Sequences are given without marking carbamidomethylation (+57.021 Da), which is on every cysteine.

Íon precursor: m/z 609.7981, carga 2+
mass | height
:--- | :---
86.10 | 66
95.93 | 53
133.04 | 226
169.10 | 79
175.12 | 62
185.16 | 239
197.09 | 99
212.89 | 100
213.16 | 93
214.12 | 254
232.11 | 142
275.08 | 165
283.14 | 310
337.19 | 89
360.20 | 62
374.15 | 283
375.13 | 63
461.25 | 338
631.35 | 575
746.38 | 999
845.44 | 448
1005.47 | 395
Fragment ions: 175.12: y(1) | 360.20: y(3) | 461.25: y(4) | 631.35: y(6) | 746.38: y(7) | 845.44: y(8) | 1005.47: y(9) | 214.12: b(2) | 374.15: b(3) | 197.09: b(2)-NH3 | 275.08: int. NC | 375.13: int. CVD | 86.10: Imm-L/I | 133.04: Imm-C(cam)
Best candidate: VNCVDGITANR (99%)
Modified residues: only the fixed ones | Chemical formula: C48H83N17O18S | Monoisotopic mass: 1217.5823 Da | Mass error: -0.5 ppm | Intensity explained: 78% | Neutral mass: 1217.582 Da

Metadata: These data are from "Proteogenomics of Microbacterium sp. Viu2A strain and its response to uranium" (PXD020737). Source organism: Microbacterium sp. The sample: strain: Viu2A. Digestion protease: trypsin. Mass spectrometer used: Q Exactive HF.